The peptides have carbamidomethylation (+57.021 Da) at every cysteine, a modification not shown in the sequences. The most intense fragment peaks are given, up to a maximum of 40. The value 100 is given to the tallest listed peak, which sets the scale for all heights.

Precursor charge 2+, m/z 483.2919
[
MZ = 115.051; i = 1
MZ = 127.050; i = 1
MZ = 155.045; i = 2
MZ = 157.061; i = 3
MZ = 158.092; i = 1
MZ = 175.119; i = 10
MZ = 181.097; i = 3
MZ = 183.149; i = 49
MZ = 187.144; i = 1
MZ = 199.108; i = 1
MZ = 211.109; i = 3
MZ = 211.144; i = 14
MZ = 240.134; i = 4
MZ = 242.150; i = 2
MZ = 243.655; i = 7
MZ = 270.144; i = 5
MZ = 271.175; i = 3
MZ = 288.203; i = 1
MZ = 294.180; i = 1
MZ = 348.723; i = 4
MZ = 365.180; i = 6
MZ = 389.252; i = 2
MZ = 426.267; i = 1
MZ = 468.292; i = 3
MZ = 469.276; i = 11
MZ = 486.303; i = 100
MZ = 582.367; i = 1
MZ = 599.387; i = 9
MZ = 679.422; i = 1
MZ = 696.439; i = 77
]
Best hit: (ac)-NIPIPTLR
Certainty: confident
PTMs: acetylation on the N-terminus
Error: -1.4 ppm
Measured neutral mass: 964.569 Da
Residues the ladder does not order: none
Peak labels: 157.061 b1; 158.092 y1-NH3; 175.119 y1; 181.097 internal PT-H2O; 183.149 internal IP-CO; 199.108 internal PT; 211.144 internal IP; 242.150 a2; 243.655 y4(2+); 270.144 b2; 271.175 y2-NH3; 288.203 y2; 348.723 y6(2+); 389.252 y3; 468.292 y4-H2O; 469.276 y4-NH3; 486.303 y4; 599.387 y5; 696.439 y6

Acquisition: Organism of origin: Homo sapiens. Proteins were cut into peptides with trypsin. Frag. method: HCD.